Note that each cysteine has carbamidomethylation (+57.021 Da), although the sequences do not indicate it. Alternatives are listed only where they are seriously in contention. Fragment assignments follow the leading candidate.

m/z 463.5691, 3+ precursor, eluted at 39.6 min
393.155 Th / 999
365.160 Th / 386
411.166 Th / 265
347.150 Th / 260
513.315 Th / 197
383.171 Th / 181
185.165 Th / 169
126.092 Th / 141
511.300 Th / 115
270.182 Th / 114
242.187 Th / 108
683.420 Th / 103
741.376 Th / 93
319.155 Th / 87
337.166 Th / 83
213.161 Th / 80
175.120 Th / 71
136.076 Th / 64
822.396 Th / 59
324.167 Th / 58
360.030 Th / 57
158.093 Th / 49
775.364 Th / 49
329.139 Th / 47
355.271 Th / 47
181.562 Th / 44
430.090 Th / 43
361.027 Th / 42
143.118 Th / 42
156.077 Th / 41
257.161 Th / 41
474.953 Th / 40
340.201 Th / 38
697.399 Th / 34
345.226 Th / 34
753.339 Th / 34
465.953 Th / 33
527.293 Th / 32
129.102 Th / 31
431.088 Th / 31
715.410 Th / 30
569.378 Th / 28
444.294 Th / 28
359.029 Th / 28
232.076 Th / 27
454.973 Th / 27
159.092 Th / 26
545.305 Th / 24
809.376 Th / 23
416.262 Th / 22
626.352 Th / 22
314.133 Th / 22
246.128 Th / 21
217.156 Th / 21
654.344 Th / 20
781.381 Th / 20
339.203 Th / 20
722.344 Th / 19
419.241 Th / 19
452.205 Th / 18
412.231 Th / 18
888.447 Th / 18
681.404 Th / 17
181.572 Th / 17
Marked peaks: immonium K(ac)-NH3 126.092 | b2 270.182 | a2 242.187 | y3 324.167 | y7 775.364 | a1 143.118 | y1 156.077 | immonium W 159.092 | y8 888.447
Putative IDs:
- K[+42.0106]VACIGAWHPAH, weak
Measured neutral mass: 1387.685 Da

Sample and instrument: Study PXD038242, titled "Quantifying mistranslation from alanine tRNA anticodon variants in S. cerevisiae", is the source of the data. Derived from Saccharomyces cerevisiae. Proteins were proteolysed with trypsin. Fragmentation by HCD; spectra measured on Orbitrap Eclipse.